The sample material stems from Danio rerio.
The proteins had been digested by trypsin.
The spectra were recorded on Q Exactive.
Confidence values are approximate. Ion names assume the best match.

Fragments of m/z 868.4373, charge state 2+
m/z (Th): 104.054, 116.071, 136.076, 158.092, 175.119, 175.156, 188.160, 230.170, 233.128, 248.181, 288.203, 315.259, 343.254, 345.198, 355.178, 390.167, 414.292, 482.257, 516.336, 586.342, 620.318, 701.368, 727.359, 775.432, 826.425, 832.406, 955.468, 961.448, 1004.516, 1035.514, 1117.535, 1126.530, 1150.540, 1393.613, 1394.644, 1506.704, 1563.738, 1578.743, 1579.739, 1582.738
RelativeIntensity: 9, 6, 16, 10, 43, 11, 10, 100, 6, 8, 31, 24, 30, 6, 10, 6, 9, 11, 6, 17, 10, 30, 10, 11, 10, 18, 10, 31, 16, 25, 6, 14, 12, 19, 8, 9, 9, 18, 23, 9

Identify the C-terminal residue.
Arginine (R).

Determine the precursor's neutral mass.
1734.860 Da, the result of (m/z minus 1.00728) times 2.

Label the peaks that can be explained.
104.05 [Imm-M]; 158.09 [y1-17]; 175.12 [y1]; 230.17 [tag ion]; 288.20 [y2]; 315.26 [a1]; 343.25 [b1]; 414.29 [b2]; 586.34 [b4]; 701.37 [b5]; 775.43 [y7]; 832.41 [b6]; 961.45 [b7]; 1035.51 [y9]; 1150.54 [y10]

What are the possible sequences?
[TMT6plex]-LAGDDMEISASELR - 0.99

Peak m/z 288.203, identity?
m/z 288.203 represents y2, namely the last 2 residues (LR), charge 1+.